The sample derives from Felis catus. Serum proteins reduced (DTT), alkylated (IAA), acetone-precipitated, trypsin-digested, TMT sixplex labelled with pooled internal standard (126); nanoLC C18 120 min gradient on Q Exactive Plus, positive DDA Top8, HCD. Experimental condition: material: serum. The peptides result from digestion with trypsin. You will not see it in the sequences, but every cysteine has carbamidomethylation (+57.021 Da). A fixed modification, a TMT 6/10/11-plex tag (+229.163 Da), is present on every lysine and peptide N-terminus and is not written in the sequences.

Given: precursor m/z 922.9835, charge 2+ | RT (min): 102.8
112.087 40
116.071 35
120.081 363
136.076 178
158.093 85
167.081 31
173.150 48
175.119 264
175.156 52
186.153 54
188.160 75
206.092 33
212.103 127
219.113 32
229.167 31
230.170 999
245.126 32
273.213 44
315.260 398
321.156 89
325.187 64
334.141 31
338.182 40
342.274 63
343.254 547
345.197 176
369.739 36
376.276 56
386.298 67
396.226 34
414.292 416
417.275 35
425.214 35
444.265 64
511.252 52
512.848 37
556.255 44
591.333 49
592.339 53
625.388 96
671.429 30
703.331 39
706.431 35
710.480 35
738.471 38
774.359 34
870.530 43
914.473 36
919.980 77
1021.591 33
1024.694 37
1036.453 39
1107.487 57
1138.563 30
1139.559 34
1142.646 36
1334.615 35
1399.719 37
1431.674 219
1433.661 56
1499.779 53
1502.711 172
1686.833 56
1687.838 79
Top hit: IAPNLADFAFSMYR
Estimated confidence: confident, 99%
Other candidates: -
Modifications: only the fixed ones | Elemental formula: C83[13C]4H130N19[15N]O22S | Precursor mass error: +1.7 ppm | Share of listed intensity explained: 74% | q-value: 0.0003 | Protein: Serpin domain-containing protein (SERPINA4, A0ABI7Y024) | Location: 117-130 | Protein's organism: Felis catus | Order not shown by the fragments: D7-F8, S11-M12
Marked peaks:
112.087 40 imm R-17
116.071 35 ?
120.081 363 imm F
136.076 178 imm Y
158.093 85 y(1)-17
167.081 31 ?
173.150 48 ?
175.119 264 y(1)
175.156 52 ?
186.153 54 ?
188.160 75 ?
206.092 33 ?
212.103 127 int PN
219.113 32 int FA
229.167 31 ?
230.170 999 whole tag
245.126 32 ?
273.213 44 ?
315.260 398 a(1)
321.156 89 y(2)-17
325.187 64 int PNL
334.141 31 int ADF
338.182 40 y(2)
342.274 63 ?
343.254 547 b(1)
345.197 176 ?
369.739 36 ?
376.276 56 ?
386.298 67 a(2)
396.226 34 int APNL
414.292 416 b(2)
417.275 35 ?
425.214 35 ?
444.265 64 ?
511.252 52 int PNLAD
512.848 37 ?
556.255 44 y(4)
591.333 49 ?
592.339 53 ?
625.388 96 b(4)
671.429 30 ?
703.331 39 y(5)
706.431 35 ?
710.480 35 a(5)
738.471 38 b(5)
774.359 34 y(6)
870.530 43 ?
914.473 36 precursor-17^2
919.980 77 ?
1021.591 33 ?
1024.694 37 ?
1036.453 39 y(8)
1107.487 57 y(9)
1138.563 30 ?
1139.559 34 ?
1142.646 36 b(9)
1334.615 35 y(11)
1399.719 37 ?
1431.674 219 y(12)
1433.661 56 ?
1499.779 53 ?
1502.711 172 y(13)
1686.833 56 ?
1687.838 79 ?